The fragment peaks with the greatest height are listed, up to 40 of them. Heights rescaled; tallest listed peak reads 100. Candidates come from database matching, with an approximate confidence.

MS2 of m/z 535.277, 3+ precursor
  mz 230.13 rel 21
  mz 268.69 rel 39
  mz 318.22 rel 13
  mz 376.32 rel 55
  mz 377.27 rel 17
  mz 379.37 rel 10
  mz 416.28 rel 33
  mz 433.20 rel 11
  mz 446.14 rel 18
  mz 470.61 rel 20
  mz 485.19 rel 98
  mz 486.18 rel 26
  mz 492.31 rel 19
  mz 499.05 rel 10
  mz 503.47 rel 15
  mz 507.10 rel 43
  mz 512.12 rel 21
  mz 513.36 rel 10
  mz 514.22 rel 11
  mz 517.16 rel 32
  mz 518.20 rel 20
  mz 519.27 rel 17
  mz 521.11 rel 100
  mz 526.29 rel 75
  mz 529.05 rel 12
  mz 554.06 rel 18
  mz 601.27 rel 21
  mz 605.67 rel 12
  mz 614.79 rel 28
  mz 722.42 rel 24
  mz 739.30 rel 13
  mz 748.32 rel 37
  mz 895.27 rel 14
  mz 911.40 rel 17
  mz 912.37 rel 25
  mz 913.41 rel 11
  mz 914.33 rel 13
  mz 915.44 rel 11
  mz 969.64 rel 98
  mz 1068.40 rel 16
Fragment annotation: y(1) (376.32) | y(2)^2 (268.69) | y(3)^2 (318.22) | y(5)^2 (433.20) | b(1) (416.28) | b(4) (739.30) | b(6) (969.64) | b(7) (1068.40) | b(8)^2 (614.79) | b(6)^2 or a(2) (485.19) | y(1) M+1 (377.27)
Likeliest peptide: (tmt)-WPPEDDVC(cam)K(tmt) - 0.99
PTMs: a TMT 6/10/11-plex tag on the N-terminus, carbamidomethylation on C8 and a TMT 6/10/11-plex tag on K9 | Calculated monoisotopic mass: 1602.8118 Da | Explained intensity: 38% | Cleavages seen: 5 of 8 | Source protein: LIM domain and actin-binding protein 1 (Lima1, Q9ERG0) | Observed mass: 1602.809 Da

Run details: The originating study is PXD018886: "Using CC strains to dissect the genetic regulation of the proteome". Sample source (organism): Mus musculus. Conditions of this sample: material: liver; strain: Collaborative Cross inbred strains (mixed); mixed: 10 Collaborative Cross mice of both sexes plus pooled reference channel. Protease for the digest: trypsin. Instrument = Orbitrap Fusion Lumos; fragmentation = CID. Fragment tolerance: 0.5 m/z.